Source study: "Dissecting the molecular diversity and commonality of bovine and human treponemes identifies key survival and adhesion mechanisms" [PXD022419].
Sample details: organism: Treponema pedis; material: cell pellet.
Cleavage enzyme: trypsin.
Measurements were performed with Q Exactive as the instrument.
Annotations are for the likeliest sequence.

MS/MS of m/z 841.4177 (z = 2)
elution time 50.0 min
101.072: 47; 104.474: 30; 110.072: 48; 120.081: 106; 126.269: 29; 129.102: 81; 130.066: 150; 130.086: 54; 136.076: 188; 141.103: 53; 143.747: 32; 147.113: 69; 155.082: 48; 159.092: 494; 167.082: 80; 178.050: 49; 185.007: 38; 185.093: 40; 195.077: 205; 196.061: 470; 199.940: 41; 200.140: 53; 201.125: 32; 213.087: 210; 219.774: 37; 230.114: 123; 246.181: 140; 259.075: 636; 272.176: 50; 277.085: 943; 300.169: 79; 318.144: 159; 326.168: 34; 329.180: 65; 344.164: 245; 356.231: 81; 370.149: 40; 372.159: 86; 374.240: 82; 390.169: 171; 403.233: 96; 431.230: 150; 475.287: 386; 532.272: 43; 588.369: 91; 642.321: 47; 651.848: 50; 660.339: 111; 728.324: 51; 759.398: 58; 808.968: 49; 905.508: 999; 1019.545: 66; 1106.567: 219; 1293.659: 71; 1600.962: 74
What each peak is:
147.113	y1 +K
246.181	y2 +V
374.240	y3 +Q
475.287	y4 +T
588.369	y5 +I
905.508	y8 +PGY
1019.545	y9 +N
277.085	b2 +EM[Oxidation]
390.169	b3 +I
129.102	y1-H2O
130.086	y1-NH3
356.231	y3-H2O
213.087	b2-CH4SO
259.075	b2-H2O
326.168	b3-CH4SO
372.159	b3-H2O
155.082	internal-PG
230.114	internal-TQ
272.176	internal-IW-CO
300.169	internal-IW
318.144	internal-PGY
329.180	internal-TQV
431.230	internal-PGYI
660.339	internal-PGYITQ
101.072	Imm-Q
136.076	Imm-Y
159.092	Imm-W
Best match: EM[Oxidation]IWSNPGYITQVK (high, 99%)
PTMs: oxidation on M2; Chemical formula: C76H116N18O23S; Calculated mass: 1680.8181 Da; Precursor mass error: +1.6 ppm; Explained intensity: 69%; Observed mass: 1680.821 Da; Order not fixed by the main ion series: E1-M2, W4-S5, P7-Y9